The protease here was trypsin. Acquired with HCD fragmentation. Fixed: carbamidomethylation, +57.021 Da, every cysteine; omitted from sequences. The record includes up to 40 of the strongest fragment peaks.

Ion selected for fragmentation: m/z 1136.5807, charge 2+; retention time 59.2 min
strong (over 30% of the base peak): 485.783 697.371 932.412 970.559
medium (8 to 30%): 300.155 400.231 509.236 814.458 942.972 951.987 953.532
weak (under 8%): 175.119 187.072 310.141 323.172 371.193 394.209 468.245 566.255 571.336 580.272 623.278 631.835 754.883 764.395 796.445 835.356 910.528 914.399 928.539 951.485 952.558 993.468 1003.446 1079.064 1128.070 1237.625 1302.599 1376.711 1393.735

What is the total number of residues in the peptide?
Number of residues: 22.

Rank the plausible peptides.
- DALAPPQAN(deam)GGPPDPGFLRPQR - 0.99

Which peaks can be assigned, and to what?
175.119 (y1); 187.072 (b2); 300.155 (b3); 310.141 (int(PPD)); 323.172 (int(PPQ)); 371.193 (b4); 394.209 (int(APPQ)); 400.231 (y3); 468.245 (b5); 509.236 (int(PPQAN(deam))); 566.255 (int(PPQAN(deam)G)); 571.336 (int(PGFLR)); 631.835 (y11-NH3(2+)); 697.371 (y13(2+)); 754.883 (y14(2+)); 764.395 (b8); 942.972 (y18-NH3(2+)); 951.485 (y18(2+)); 951.987 (y18(2+) isotope); 953.532 (y8-NH3); 970.559 (y8); 993.468 (b11); 1079.064 (y21(2+)); 1128.070 (precursor-NH3(2+)); 1302.599 (b14); 1376.711 (y13-NH3); 1393.735 (y13)

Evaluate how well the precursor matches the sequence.
The computed m/z is 1136.5771; the error is therefore +3.2 ppm.

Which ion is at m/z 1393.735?
The ion y13 gives the peak at m/z 1393.735; it corresponds to the last 13 residues (GGPPDPGFLRPQR), charge 1+.